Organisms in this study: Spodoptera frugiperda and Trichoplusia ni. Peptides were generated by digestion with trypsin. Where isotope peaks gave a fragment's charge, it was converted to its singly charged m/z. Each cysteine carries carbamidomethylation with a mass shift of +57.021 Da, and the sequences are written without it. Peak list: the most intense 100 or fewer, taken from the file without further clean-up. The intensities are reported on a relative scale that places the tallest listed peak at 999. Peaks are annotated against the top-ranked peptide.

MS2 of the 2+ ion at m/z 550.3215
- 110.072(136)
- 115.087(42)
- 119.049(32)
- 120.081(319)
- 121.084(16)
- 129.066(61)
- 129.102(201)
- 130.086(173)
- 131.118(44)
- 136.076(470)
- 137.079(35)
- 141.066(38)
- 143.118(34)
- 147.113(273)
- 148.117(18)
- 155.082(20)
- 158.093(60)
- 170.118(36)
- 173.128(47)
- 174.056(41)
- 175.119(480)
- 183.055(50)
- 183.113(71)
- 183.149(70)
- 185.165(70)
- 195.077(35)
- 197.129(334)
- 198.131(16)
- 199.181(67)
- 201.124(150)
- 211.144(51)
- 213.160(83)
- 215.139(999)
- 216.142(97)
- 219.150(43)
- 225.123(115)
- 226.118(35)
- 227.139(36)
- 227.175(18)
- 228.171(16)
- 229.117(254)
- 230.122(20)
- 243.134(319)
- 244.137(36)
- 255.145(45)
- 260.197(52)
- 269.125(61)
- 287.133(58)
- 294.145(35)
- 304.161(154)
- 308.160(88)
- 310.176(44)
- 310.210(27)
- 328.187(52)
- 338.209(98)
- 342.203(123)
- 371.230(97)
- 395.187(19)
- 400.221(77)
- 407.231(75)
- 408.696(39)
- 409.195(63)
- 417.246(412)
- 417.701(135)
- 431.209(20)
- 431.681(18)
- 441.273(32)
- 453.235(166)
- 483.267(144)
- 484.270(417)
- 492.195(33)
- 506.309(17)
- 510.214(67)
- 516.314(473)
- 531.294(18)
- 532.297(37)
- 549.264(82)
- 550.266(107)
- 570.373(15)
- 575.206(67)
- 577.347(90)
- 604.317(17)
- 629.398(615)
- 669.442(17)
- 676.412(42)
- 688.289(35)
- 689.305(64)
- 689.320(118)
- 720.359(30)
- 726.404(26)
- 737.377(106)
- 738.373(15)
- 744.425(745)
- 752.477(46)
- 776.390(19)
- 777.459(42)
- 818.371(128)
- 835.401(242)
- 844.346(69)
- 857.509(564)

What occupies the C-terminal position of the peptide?
Arginine (R).

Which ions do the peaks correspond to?
y1-NH3 158.09, y1 175.12, int(LV-CO) 185.17, int(LL-CO) 199.18, int(LD-CO) 201.12, int(LV) 213.16, a2 215.14, a2+i 216.14, b2-H2O 225.12, int(LL) 227.18, int(LD) 229.12, int(LD)+i 230.12, b2 243.13, b2+i 244.14, y2-NH3 287.13, y2 304.16, int(DLV) 328.19, b3-H2O 338.21, int(LLD) 342.20, y3-NH3 400.22, y3 417.25, int(LDLV) 441.27, b4-H2O 453.24, y4 516.31, y5 629.40, y6 744.43, y7 857.51

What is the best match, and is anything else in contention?
ELLDLVLER, probability 99%

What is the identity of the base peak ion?
You are looking at a2 at m/z 215.139, which corresponds to the first 2 residues (EL), charge 1+, minus CO.

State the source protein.
SFRICE_002009 (SFRICE_002009, A0A2H1VUD6, Spodoptera frugiperda), residues 708 to 716; number of other genes with the same peptide: 1.